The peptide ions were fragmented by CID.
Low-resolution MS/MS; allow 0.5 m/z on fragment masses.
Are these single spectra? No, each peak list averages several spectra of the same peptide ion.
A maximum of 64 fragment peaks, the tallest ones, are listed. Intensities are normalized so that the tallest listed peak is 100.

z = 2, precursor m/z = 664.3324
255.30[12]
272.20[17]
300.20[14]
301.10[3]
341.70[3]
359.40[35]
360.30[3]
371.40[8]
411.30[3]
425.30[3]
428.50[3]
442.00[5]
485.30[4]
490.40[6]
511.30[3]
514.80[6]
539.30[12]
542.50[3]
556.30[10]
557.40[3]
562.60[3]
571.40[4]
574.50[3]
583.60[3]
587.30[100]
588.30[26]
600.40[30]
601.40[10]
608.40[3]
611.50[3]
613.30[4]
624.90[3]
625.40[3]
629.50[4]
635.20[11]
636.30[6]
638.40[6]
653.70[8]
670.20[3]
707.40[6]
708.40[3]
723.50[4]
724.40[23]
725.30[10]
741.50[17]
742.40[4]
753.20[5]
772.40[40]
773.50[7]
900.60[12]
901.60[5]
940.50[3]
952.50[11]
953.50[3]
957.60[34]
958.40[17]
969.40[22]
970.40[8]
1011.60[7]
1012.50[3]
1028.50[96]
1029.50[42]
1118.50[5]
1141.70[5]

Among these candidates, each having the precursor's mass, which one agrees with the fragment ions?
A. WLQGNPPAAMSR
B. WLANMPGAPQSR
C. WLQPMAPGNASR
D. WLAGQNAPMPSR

D - WLAGQNAPMPSR. Matching the b and y ions to the spectrum gives 8 for A, 8 for B, 9 for C and 17 for D.

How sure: almost certain
Marked peaks: 359.40 = y(3), 490.40 = y(4), 587.30 = y(5), 772.40 = y(7), 900.60 = y(8), 957.60 = y(9), 1028.50 = y(10), 514.80 = y(10)^2+, 1141.70 = y(11), 571.40 = y(11)^2+, 300.20 = b(2), 371.40 = b(3), 556.30 = b(5), 741.50 = b(7), 969.40 = b(9), 940.50 = y(9)-NH3, 539.30 = b(5)-NH3, 723.50 = b(7)-H2O, 724.40 = b(7)-NH3, 952.50 = b(9)-NH3, 272.20 = a(2), 360.30 = y(3) M+1, 557.40 = b(5) M+1, 588.30 = y(5) M+1, 725.30 = b(7)-NH3 M+1, 742.40 = b(7) M+1, 773.50 = y(7) M+1, 901.60 = y(8) M+1, 953.50 = b(9)-NH3 M+1, 958.40 = y(9) M+1, 970.40 = b(9) M+1, 1029.50 = y(10) M+1